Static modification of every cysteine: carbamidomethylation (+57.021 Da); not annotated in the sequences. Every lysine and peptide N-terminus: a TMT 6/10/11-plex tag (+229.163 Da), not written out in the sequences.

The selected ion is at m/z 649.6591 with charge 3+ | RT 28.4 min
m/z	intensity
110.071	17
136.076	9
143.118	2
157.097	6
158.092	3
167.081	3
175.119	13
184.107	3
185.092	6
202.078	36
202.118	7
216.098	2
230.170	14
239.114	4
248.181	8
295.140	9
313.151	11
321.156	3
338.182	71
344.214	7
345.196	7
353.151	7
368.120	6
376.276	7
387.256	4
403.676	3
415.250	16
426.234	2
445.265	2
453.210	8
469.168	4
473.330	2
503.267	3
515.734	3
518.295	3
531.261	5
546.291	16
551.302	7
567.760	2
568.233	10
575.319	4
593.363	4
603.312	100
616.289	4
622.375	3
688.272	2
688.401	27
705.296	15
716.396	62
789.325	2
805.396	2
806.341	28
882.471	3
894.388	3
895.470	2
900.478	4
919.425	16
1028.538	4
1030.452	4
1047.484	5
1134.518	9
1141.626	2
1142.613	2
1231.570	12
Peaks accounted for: 175.119 is y1 +R; 338.182 is y2 +Y; 453.210 is y3 +D; 568.233 is y4 +D; 705.296 is y5 +H; 353.151 is y5 2+; 806.341 is y6 +T; 403.676 is y6 2+; 919.425 is y7 +L; 1047.484 is y8 +Q; 1134.518 is y9 +S; 567.760 is y9 2+; 1231.570 is y10 +P; 616.289 is y10 2+; 344.214 is b1 +N; 415.250 is b2 +A; 546.291 is b3 +M; 603.312 is b4 +G; 716.396 is b5 +I; 900.478 is b7 +PS; 1028.538 is b8 +Q; 1141.626 is b9 +L; 805.396 is b13 2+; 158.092 is y1-NH3; 321.156 is y2-NH3; 688.272 is y5-NH3; 1030.452 is y8-NH3; 515.734 is y8-NH3 2+; 882.471 is b7-H2O; 387.256 is a2; 518.295 is a3; 575.319 is a4; 688.401 is a5; 157.097 is internal PS-CO; 167.081 is internal PS-H2O; 185.092 is internal PS; 216.098 is internal SQ; 239.114 is internal TH; 295.140 is internal PSQ-H2O; 313.151 is internal PSQ; 368.120 is internal HDD; 426.234 is internal IPSQ; 469.168 is internal THDD; 110.071 is imm(H); 136.076 is imm(Y); 230.170 is tag ion
Proposed peptide: NAMGIPSQLTHDDYR, very high
Modifications: only the fixed ones
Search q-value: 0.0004
Source protein: DUF2723 domain-containing protein (EU348_11280, A0A411DN68)
Peptide ends: one end was not made by the enzyme
Stretches of unproven order: none

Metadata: This sample is of Chryseobacterium sp. P567 origin. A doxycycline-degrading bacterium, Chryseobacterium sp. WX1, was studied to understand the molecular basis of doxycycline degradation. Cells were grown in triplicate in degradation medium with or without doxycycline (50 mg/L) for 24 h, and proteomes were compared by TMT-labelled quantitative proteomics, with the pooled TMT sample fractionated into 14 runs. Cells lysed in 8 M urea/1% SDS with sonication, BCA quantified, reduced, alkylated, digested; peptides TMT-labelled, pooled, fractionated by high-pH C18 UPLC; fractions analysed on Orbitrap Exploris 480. Proteins were digested with trypsin. The spectra come from Orbitrap Exploris 480, and fragmentation was by HCD.